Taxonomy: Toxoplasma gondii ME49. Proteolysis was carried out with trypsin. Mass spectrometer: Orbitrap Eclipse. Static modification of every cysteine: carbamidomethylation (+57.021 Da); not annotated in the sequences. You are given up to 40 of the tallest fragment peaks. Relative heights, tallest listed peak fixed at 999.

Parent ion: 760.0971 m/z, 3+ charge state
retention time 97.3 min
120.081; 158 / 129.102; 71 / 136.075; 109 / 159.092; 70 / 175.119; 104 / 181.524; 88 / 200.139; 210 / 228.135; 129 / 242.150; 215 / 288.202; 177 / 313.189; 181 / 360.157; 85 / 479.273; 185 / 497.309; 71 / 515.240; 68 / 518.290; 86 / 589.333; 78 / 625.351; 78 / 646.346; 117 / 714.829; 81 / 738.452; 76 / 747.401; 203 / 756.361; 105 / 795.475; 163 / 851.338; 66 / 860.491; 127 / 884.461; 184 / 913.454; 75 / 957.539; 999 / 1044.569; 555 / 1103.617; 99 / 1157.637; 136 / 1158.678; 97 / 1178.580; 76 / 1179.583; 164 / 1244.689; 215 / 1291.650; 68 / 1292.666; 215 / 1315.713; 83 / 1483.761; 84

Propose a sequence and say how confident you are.
LQALAAGLGPAASLSPLTQTELR
Posterior probability: 0.99

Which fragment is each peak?
- 175.12: y1
- 228.14: int(GLG)
- 242.15: b2
- 288.20: y2
- 313.19: b3
- 479.27: y8^2+
- 497.31: b5
- 518.29: y4
- 646.35: y5
- 738.45: b8
- 747.40: y6
- 795.48: b9
- 860.49: y7
- 957.54: y8
- 1044.57: y9
- 1103.62: b13-H2O
- 1157.64: y10
- 1244.69: y11
- 1315.71: y12

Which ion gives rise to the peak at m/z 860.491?
m/z 860.491 is y7: the last 7 residues (LTQTELR), charge 1+.

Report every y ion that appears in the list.
y1, y2, y4, y5, y6, y7, y8, y9, y10, y11 and y12.

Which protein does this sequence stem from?
Transmembrane protein (TGME49_281640, S8GEV9), residues 921 to 943.